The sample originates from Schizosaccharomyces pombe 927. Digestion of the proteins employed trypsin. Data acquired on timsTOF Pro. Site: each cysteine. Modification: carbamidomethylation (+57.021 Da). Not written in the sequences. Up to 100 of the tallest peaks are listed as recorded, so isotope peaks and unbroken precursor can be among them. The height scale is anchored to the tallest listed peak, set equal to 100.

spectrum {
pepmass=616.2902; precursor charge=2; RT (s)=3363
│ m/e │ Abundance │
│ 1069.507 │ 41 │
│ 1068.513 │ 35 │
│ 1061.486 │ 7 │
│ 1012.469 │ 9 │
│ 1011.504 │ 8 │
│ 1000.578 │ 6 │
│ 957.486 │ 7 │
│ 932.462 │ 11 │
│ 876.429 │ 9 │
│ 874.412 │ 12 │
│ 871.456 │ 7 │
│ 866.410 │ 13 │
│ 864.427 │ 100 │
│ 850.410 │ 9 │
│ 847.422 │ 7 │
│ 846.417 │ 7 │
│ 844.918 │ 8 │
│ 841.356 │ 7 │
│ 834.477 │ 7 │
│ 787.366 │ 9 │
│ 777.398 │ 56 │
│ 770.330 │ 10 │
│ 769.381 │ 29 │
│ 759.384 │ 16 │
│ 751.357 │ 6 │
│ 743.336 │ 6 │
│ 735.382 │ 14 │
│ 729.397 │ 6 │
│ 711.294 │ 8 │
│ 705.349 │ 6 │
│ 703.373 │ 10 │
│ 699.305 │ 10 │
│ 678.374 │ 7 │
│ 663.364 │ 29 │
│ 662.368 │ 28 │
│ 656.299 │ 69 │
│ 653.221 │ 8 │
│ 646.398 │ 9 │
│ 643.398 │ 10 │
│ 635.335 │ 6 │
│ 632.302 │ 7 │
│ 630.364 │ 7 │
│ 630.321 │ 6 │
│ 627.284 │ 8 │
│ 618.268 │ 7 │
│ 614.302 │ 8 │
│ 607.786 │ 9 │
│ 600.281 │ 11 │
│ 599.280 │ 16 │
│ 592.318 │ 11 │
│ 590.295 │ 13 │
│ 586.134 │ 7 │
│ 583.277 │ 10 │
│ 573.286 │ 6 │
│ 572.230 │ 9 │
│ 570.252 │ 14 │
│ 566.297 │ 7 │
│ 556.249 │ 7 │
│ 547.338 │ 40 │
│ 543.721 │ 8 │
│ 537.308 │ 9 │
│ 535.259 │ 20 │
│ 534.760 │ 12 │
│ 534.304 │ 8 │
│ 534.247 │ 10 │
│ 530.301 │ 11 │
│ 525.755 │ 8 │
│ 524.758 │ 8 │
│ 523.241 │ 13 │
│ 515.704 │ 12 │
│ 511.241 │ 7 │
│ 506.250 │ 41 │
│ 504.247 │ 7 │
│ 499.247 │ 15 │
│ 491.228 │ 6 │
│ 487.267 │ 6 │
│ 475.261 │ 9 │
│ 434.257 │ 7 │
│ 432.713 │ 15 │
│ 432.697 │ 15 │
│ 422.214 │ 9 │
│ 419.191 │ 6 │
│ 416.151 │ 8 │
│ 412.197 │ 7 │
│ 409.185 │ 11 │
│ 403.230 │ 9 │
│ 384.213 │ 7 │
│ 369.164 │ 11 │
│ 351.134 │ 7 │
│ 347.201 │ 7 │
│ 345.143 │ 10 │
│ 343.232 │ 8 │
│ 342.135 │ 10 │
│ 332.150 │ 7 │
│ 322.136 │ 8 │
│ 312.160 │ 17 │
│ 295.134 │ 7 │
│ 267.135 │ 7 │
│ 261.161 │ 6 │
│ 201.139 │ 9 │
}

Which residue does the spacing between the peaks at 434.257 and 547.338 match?
Here the gap is 113.081, a match for leucine or isoleucine (L/I) with its residue mass of 113.084.

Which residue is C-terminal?
That is arginine (R).

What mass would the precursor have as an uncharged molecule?
1230.566 Da, calculated as (m/z − 1.00728) × 2.

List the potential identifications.
YGFSDDIMKR
Certainty: 0.99

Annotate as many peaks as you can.
434.26 -> y3 +MKR, 547.34 -> y4 +I, 662.37 -> y5 +D, 777.40 -> y6 +D, 864.43 -> y7 +S, 432.71 -> y7 2+, 1011.50 -> y8 +F, 506.25 -> y8 2+, 1068.51 -> y9 +G, 534.76 -> y9 2+, 759.38 -> y6-H2O, 846.42 -> y7-H2O, 607.79 -> precursor-NH3 2+, 847.42 -> y7-H2O M+1